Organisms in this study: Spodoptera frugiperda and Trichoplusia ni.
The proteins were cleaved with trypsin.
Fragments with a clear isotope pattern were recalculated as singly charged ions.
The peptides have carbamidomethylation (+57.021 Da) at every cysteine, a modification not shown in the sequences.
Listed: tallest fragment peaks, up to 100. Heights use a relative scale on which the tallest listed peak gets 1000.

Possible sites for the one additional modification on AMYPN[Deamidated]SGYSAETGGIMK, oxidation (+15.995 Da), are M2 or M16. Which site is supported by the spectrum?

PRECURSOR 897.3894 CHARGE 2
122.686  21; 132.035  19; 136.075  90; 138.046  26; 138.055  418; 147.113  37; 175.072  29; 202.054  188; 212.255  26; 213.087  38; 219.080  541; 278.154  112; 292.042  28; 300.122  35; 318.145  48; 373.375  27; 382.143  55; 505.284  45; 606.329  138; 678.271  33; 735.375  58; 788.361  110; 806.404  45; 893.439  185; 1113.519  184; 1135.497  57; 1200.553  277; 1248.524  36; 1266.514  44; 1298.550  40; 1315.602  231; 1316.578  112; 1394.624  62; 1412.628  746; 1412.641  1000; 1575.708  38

Localized to M2: AM[Oxidation]YPN[Deamidated]SGYSAETGGIMK. Ion(s) b2 at 219.080, y12 at 1200.553 and y14 at 1412.641: match for M2, no match for M16.

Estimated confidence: almost certain, 99%
Assigned peaks: {"136.075": "Y immonium", "147.113": "y1", "213.087": "int. PN[Deamidated]", "219.080": "b2", "278.154": "y2", "300.122": "int. PN[Deamidated]S", "318.145": "b3-64", "382.143": "b3", "505.284": "y5", "606.329": "y6", "735.375": "y7", "788.361": "y15(2+)", "806.404": "y8", "893.439": "y9", "1113.519": "y11", "1200.553": "y12", "1298.550": "y13-17", "1315.602": "y13", "1394.624": "y14-18", "1412.641": "y14", "1575.708": "y15"}